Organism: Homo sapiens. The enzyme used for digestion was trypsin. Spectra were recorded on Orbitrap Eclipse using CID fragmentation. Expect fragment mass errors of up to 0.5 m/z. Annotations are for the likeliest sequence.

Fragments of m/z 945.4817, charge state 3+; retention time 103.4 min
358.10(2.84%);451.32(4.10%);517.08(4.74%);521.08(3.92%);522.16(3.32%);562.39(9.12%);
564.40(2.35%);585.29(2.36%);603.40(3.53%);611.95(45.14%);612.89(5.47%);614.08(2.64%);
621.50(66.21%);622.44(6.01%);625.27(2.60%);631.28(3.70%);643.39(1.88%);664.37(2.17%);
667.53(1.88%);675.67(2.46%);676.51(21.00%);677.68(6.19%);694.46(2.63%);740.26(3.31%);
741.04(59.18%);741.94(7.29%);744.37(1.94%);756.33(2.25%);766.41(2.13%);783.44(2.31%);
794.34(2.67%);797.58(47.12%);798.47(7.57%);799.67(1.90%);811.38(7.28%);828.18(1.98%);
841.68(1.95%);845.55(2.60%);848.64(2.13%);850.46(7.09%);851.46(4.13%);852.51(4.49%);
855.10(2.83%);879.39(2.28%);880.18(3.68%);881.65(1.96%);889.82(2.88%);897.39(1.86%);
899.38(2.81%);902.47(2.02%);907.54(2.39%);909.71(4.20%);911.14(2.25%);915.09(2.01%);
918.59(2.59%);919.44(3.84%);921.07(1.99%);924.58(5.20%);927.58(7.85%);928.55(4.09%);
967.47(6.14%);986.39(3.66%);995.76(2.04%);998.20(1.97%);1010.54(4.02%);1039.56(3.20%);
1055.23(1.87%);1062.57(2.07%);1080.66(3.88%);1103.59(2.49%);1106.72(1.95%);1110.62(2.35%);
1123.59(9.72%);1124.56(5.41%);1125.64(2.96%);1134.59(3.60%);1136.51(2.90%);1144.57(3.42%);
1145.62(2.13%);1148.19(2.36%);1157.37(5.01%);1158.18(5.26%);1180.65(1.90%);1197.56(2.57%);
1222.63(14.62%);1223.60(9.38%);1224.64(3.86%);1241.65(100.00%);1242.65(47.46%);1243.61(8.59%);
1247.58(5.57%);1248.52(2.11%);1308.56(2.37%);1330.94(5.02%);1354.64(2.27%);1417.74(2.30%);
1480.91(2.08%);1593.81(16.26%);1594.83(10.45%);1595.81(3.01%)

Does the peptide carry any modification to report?
Reportable modification: yes; a TMTpro tag on the N-terminus and carbamidomethylation on C5.

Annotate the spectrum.
y11: 1241.65
y11^2+: 621.50
b9^2+: 741.04
y11 isotope: 1242.65
b10^2+: 797.58
b7^2+: 611.95
b8^2+: 676.51
b10: 1593.81
b7: 1222.63
b10 isotope: 1594.83
b6: 1123.59
b7 isotope: 1223.60
b6^2+: 562.39
b4: 850.46
b6 isotope: 1124.56
b4 isotope: 851.46
b5: 1010.54
y5: 603.40
y10: 1144.57
y7: 845.55
y5-H2O: 585.29
y10 isotope: 1145.62

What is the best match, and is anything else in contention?
(tmtpro)-WMEVC(cam)LVEELPPTTELEEGLR
Conf.: 0.99

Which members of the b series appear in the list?
b4, b5, b6, b7, b8, b9 and b10.